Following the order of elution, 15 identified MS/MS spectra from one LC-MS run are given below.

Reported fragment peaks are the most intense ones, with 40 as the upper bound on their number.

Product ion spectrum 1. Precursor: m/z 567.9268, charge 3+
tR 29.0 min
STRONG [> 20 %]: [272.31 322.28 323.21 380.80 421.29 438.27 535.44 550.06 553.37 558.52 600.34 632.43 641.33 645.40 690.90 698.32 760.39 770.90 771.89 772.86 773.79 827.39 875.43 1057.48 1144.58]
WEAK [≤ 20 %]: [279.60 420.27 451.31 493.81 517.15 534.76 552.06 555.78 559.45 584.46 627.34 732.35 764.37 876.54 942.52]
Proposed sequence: (+304.21)-DDYEDDSHVFR
Match confidence: very strong
Matched peaks:
322.28,y2 +FR
421.29,y3 +V
558.52,y4 +H
645.40,y5 +S
760.39,y6 +D
380.80,y6^2+
875.43,y7 +D
438.27,y7^2+
584.46,y9^2+ +YE
420.27,b1 +(+304.21)-D
535.44,b2 +D
698.32,b3 +Y
827.39,b4 +E
942.52,b5 +D
1057.48,b6 +D
1144.58,b7 +S
641.33,b8^2+ +H
690.90,b9^2+ +V
764.37,b10^2+ +F
627.34,y5-18
493.81,y8-18^2+
632.43,b8-18^2+
559.45,y4 13C
876.54,y7 13C

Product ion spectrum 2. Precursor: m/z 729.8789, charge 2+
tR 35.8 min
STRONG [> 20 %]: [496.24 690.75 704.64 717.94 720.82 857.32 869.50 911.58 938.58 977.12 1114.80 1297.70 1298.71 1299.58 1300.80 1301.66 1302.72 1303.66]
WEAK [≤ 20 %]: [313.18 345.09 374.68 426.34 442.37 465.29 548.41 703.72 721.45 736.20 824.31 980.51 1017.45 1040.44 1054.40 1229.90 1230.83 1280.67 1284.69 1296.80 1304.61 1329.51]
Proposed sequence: (+304.21)-NESSFSASLGR
Match confidence: very strong
Matched peaks:
911.58,y9
548.41,b2 +(+304.21)-NE
869.50,b5 +SSF
1284.69,b10
938.58,b6-18
720.82,prec-18^2+

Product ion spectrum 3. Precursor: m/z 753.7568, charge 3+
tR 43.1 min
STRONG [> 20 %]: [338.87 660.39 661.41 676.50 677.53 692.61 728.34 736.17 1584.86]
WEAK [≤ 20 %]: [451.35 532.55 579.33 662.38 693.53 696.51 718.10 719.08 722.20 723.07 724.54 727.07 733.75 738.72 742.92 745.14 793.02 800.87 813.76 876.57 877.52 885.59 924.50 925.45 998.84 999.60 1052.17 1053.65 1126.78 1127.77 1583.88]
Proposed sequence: (+304.21)-QVQPQLQQEAEPQK(+304.21)
Match confidence: very strong
Matched peaks:
451.35,y1 +K(+304.21)
579.33,y2 +Q
676.50,y3 +P
338.87,y3^2+
876.57,y5 +AE
800.87,y11^2+
532.55,b2 +(+304.21)-QV
660.39,b3 +Q
885.59,b5 +PQ
1126.78,b7 +LQ
692.61,b9^2+ +QE
728.34,b10^2+ +A
1583.88,b11 +E
742.92,y10-18^2+
661.41,b3 13C
677.53,y3 13C
1127.77,b7 13C

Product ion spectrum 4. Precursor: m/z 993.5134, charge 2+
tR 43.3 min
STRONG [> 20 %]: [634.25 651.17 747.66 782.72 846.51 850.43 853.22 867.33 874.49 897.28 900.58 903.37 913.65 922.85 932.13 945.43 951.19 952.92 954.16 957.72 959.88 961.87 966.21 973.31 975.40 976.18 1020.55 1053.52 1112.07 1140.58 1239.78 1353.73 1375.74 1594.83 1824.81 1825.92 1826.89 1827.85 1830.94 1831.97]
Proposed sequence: (+304.21)-SQLNVSSVSEQNAYR
Match confidence: very strong
Matched peaks:
651.17,y5
867.33,y7 +SE
966.21,y8 +V
1053.52,y9 +S
1140.58,y10 +S
1239.78,y11 +V
1353.73,y12 +N
1594.83,y14 +QL
747.66,b4
846.51,b5 +V
1020.55,b7 +SS
634.25,y5-17
850.43,y7-17

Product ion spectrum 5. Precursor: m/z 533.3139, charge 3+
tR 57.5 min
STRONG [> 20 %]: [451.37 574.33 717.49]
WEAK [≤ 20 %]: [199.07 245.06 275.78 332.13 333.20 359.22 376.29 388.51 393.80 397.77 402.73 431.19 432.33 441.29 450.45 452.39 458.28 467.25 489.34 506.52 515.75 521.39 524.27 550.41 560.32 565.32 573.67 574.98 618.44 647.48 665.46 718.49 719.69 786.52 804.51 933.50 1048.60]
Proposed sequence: (+304.21)-ALEVSEDVK(+304.21)
Match confidence: very strong
Matched peaks:
451.37,y1 +K(+304.21)
550.41,y2 +V
665.46,y3 +D
397.77,y4^2+ +E
441.29,y5^2+ +S
376.29,b1 +(+304.21)-A
489.34,b2 +L
618.44,b3 +E
717.49,b4 +V
359.22,b4^2+
804.51,b5 +S
402.73,b5^2+
933.50,b6 +E
467.25,b6^2+
1048.60,b7 +D
574.33,b8^2+ +V
393.80,b5-18^2+
458.28,b6-18^2+
515.75,b7-18^2+
565.32,b8-18^2+
452.39,y1 13C
718.49,b4 13C

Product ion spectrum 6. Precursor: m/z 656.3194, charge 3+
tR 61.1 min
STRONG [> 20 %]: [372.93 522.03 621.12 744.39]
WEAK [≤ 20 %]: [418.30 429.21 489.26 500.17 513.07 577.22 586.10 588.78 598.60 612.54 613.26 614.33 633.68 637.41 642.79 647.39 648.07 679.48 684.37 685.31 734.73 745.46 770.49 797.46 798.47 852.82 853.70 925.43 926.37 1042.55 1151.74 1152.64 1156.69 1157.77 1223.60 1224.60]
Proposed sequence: (+42.01)-ADEAALALQPGGSPSAAGADR
Match confidence: very strong
Matched peaks:
418.30,y4
489.26,y5 +A
647.39,y7 +SA
744.39,y8 +P
372.93,y8^2+
1042.55,y12
522.03,y12^2+
586.10,y13^2+ +Q
642.79,y14^2+ +L
429.21,b4
500.17,b5 +A
613.26,b6 +L
684.37,b7 +A
797.46,b8 +L
925.43,b9 +Q
1223.60,b13
612.54,b13^2+
614.33,b6 13C
685.31,b7 13C
745.46,y8 13C

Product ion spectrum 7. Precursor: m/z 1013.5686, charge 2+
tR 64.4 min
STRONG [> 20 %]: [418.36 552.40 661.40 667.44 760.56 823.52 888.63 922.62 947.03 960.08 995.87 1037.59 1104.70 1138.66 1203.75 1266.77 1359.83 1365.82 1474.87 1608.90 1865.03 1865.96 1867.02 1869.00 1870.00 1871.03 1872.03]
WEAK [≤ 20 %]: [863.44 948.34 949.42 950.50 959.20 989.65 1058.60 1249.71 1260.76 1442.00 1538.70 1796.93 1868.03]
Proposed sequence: (+304.21)-INEVQTDVGVDTK(+304.21)
Match confidence: very strong
Matched peaks:
552.40,y2 +TK(+304.21)
667.44,y3 +D
823.52,y5 +GV
922.62,y6 +V
1037.59,y7 +D
1138.66,y8 +T
1266.77,y9 +Q
1365.82,y10 +V
1608.90,y12 +NE
418.36,b1 +(+304.21)-I
661.40,b3 +NE
760.56,b4 +V
888.63,b5 +Q
989.65,b6 +T
1104.70,b7 +D
1203.75,b8 +V
1260.76,b9 +G
1359.83,b10 +V
1474.87,b11 +D
1249.71,y9-17

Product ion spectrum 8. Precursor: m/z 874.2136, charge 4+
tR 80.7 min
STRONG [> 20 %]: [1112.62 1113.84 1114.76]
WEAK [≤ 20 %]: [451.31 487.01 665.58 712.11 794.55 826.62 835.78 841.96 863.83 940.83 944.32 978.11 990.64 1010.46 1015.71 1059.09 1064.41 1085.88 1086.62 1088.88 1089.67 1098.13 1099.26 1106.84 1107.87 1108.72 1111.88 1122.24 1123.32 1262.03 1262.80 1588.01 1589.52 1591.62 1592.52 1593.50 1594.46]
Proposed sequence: (+304.21)-YFSNRPGPTPGC(+57.02)QLPRPNC(+57.02)PVETLK(+304.21)
Match confidence: strong
Matched peaks:
451.31,y1 +K(+304.21)
665.58,y3 +TL
794.55,y4 +E
990.64,y6 +PV
1085.88,y16^2+
1108.72,b7-18

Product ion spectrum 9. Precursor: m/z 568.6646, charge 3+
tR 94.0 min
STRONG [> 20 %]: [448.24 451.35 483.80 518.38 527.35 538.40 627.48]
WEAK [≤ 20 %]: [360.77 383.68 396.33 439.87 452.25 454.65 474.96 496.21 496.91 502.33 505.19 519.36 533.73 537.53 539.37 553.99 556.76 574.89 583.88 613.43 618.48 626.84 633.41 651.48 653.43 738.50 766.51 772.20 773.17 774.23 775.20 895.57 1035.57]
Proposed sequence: (+304.21)-SFNLEASLSK(+304.21)
Match confidence: very strong
Matched peaks:
451.35,y1 +K(+304.21)
538.40,y2 +S
651.48,y3 +L
738.50,y4 +S
653.43,b3 +(+304.21)-SFN
766.51,b4 +L
895.57,b5 +E
448.24,b5^2+
483.80,b6^2+ +A
527.35,b7^2+ +S
627.48,b9^2+ +LS
633.41,y3-18
396.33,y5-18^2+
474.96,b6-18^2+
1035.57,b7-18
518.38,b7-18^2+
618.48,b9-18^2+
452.25,y1 13C

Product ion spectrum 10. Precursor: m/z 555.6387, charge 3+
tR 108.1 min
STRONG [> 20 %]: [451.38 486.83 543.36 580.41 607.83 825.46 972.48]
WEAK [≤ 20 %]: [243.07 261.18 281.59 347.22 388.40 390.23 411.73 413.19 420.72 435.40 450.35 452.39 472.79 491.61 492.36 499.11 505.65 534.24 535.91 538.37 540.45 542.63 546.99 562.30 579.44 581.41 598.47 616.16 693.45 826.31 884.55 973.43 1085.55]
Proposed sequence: (+304.21)-FEEDFIEK(+304.21)
Match confidence: strong
Matched peaks:
451.38,y1 +K(+304.21)
580.41,y2 +E
693.45,y3 +I
347.22,y3^2+
420.72,y4^2+ +F
581.41,b2 +(+304.21)-FE
825.46,b4 +ED
413.19,b4^2+
972.48,b5 +F
486.83,b5^2+
1085.55,b6 +I
598.47,y7-18^2+
826.31,b4 13C
973.43,b5 13C

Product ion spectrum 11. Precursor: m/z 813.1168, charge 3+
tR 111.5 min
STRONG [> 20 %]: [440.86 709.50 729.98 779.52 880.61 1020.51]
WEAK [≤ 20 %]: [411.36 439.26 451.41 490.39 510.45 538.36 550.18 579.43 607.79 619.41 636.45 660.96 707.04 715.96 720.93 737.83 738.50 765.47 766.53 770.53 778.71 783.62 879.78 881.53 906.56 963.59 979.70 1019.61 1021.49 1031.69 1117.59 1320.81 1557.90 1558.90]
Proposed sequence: (+304.21)-SNIGTEGGPPPFVPFGQK(+304.21)
Match confidence: very strong
Matched peaks:
451.41,y1 +K(+304.21)
579.43,y2 +Q
636.45,y3 +G
783.62,y4 +F
880.61,y5 +P
440.86,y5^2+
979.70,y6 +V
490.39,y6^2+
1320.81,y9 +PPF
660.96,y9^2+
709.50,y10^2+ +P
906.56,b6
963.59,b7 +G
1020.51,b8 +G
1117.59,b9 +P
729.98,b12^2+ +PPF
1557.90,b13 +V
779.52,b13^2+
765.47,y4-18
720.93,b12-18^2+
770.53,b13-18^2+
1021.49,b8 13C
1558.90,b13 13C

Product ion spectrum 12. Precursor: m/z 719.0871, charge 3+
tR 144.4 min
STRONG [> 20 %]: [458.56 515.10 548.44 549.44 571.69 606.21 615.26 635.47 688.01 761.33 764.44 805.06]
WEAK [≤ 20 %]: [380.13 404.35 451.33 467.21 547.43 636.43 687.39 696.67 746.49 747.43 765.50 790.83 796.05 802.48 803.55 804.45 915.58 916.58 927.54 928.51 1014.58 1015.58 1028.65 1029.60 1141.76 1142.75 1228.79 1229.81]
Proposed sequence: (+304.21)-VPVSDLLLSYESPK(+304.21)
Match confidence: very strong
Matched peaks:
451.33,y1 +K(+304.21)
548.44,y2 +P
635.47,y3 +S
764.44,y4 +E
927.54,y5 +Y
1014.58,y6 +S
404.35,b1 +(+304.21)-V
802.48,b5
915.58,b6 +L
458.56,b6^2+
1028.65,b7 +L
515.10,b7^2+
1141.76,b8 +L
571.69,b8^2+
1228.79,b9 +S
615.26,b9^2+
696.67,b10^2+ +Y
761.33,b11^2+ +E
804.45,b12^2+ +S
746.49,y4-18
606.21,b9-18^2+
687.39,b4 or b10-18^2+
549.44,y2 13C
636.43,y3 13C
765.50,y4 13C

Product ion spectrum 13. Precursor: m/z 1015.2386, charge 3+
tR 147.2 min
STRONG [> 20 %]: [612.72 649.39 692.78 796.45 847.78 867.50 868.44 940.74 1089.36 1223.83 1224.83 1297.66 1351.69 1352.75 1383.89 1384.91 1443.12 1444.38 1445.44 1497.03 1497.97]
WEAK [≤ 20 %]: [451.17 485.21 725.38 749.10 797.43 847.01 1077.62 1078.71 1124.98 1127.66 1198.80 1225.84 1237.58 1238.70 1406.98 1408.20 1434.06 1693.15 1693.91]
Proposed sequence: (+304.21)-SVSAFAPIC(+57.02)NPVLC(+57.02)PWGK(+304.21)K(+304.21)
Match confidence: very strong
Matched peaks:
940.74,y3 +GK(+304.21)K(+304.21)
1223.83,y5 +PW
612.72,y5^2+
1383.89,y6 +C(+57.02)
1497.03,y7 +L
749.10,y7^2+
1693.15,y9 +PV
847.01,y9^2+
1089.36,y13^2+
1124.98,y14^2+ +A
649.39,b4
796.45,b5 +F
867.50,b6 +A
1077.62,b8 +PI
1237.58,b9 +C(+57.02)
1351.69,b10 +N
1297.66,b18^2+
797.43,b5 13C
868.44,b6 13C
1078.71,b8 13C
1224.83,y5 13C
1384.91,y6 13C
1497.97,y7 13C

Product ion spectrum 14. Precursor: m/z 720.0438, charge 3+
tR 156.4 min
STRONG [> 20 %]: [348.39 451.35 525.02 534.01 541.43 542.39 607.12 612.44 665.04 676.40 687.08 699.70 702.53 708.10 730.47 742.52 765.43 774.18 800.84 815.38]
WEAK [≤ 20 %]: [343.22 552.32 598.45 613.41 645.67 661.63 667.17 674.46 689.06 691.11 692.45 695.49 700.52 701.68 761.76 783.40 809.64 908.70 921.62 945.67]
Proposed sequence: (+304.21)-LTLEFSAFDMSAPTPAR
Match confidence: strong
Matched peaks:
343.22,y3 +PAR
541.43,y5 +PT
612.44,y6 +A
945.67,y9 +DMS
761.76,b4
665.04,b9^2+
730.47,b10^2+ +M
774.18,b11^2+ +S
809.64,b12^2+ +A
598.45,b8-18^2+
800.84,b12-18^2+
699.70,y13^2+ or y7
908.70,b5 or b14^2+
542.39,y5 13C
613.41,y6 13C

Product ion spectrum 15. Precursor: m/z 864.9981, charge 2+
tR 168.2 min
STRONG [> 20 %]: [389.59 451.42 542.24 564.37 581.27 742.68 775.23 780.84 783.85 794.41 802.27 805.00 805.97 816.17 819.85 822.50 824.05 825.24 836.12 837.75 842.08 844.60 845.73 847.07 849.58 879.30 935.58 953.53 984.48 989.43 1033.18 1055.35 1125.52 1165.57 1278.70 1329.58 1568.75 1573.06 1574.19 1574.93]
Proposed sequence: (+304.21)-IMNMIEEIK(+304.21)
Match confidence: strong
Matched peaks:
451.42,y1 +K(+304.21)
564.37,y2 +I
822.50,y4 +EE
935.58,y5 +I
794.41,b4
1165.57,b7 +IEE
1278.70,b8 +I

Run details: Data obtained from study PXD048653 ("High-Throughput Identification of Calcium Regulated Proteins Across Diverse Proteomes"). The sample was prepared from Homo sapiens. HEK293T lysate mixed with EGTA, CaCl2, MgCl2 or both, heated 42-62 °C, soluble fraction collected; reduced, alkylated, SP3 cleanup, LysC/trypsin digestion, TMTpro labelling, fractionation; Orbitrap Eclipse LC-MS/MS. Conditions of this sample: strain: HEK293T; material: cell lysate, soluble fraction after heating; treatment: thermal gradient 42-62 °C (PISA); fraction: 2. The digest was prepared with trypsin. The fragmentation method was CID, and the measurements were made on Orbitrap Eclipse. Fragments were measured at unit resolution, so match them within 0.5 m/z.